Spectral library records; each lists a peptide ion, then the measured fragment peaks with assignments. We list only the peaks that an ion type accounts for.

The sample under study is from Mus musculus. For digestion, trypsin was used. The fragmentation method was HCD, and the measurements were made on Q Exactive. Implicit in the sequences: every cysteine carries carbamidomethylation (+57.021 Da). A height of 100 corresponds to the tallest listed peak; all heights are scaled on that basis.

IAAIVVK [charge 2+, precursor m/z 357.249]
129.102 32 y1-18
130.086 17 y1-17
147.113 44 y1
157.133 86 a2
171.149 6 int(VV-28)
185.128 62 b2
185.165 4 int(IV-28)
199.144 4 int(VV)
213.160 5 int(IV)
228.170 8 a3
246.181 56 y2
256.165 47 b3
284.197 43 int(AIV)
327.238 12 y3-18
345.250 31 y3
355.233 47 int(AAIV)
383.264 7 int(AIVV)
458.334 10 y4
529.371 63 y5
600.407 100 y6
Confidence in the match: high, 99%

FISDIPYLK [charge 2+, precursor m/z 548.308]
120.081 85 Imm-F
129.102 7 y1-18
130.086 3 y1-17
136.076 3 Imm-Y
147.113 6 y1
173.128 2 int(IS-28)
201.123 2 int(IS)
233.164 100 a2
242.186 2 y2-18
260.197 10 y2
261.123 14 int(PY)
261.159 13 b2
316.149 4 int(ISD)
348.190 1 b3
374.206 11 int(IPY)
413.202 5 int(SDIP)
423.261 3 y3
466.256 2 y8-17(2+)
520.312 46 y4
633.395 15 y5
748.424 3 y6
835.454 42 y7
948.541 3 y8
Confidence in the match: high, 99%

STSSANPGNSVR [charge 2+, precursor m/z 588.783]
157.060 4 int(SS-18)
158.091 5 y1-17
161.092 19 a2
171.076 17 b2-18
175.070 5 int(SS)
175.119 20 y1
189.087 28 b2
258.108 19 b3-18
273.117 3 int(SAN)
315.171 12 y6(2+)
345.137 6 b4-18
360.151 3 int(SSAN)
361.217 6 y3
372.191 4 y7(2+)
416.175 4 b5-18
532.281 7 y5
612.314 5 y6-17
629.335 100 y6
726.345 3 y7-17
743.378 33 y7
814.418 16 y8
901.450 16 y9
988.482 25 y10
Confidence in the match: high, 99%

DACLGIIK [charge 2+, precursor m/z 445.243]
129.102 72 y1-18
130.086 37 y1-17
133.043 37 Imm-C(cam)
147.113 66 y1
159.077 100 a2
187.071 22 b2
260.197 29 y2
347.102 13 b3
430.302 34 y4
543.387 33 y5
703.416 41 y6
Confidence in the match: high, 99%

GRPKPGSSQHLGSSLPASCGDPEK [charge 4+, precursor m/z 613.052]
110.072 26 Imm-H
129.102 26 y1-18
141.102 16 int(PA-28)
147.112 19 y1
169.097 18 int(PA)
214.130 22 b2
227.101 16 int(PE)
373.208 100 y3
401.550 29 b12(3+)
430.560 25 b13(3+)
459.570 34 b14(3+)
480.707 94 y9(2+)
516.767 48 b10(2+)
545.255 16 y5
573.308 52 b11(2+)
588.210 61 int(PASCGD)
645.343 15 b13(2+)
679.852 77 b14-18(2+)
688.855 62 b14(2+)
705.286 26 y6
736.390 23 b15-18(2+)
736.888 43 b15-17(2+)
745.398 76 b15(2+)
792.314 54 y7
863.351 46 y8
960.409 76 y9
Confidence in the match: high, 99%

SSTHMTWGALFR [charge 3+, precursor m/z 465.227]
101.072 13 int(GA-28)
104.053 12 Imm-M
110.072 41 Imm-H
120.081 74 Imm-F
129.066 13 int(GA)
147.076 12 a2
158.093 9 y1-17
159.092 92 Imm-W
175.119 66 y1
239.115 10 int(TH)
305.159 16 y2-17
322.187 57 y2
370.154 10 int(THM)
413.180 16 b4
435.271 60 y3
506.309 29 y4
544.218 16 b5
563.330 100 y5
627.257 15 b6-18
645.262 11 b6
749.405 13 y6
981.491 10 y8
Confidence in the match: high, 99%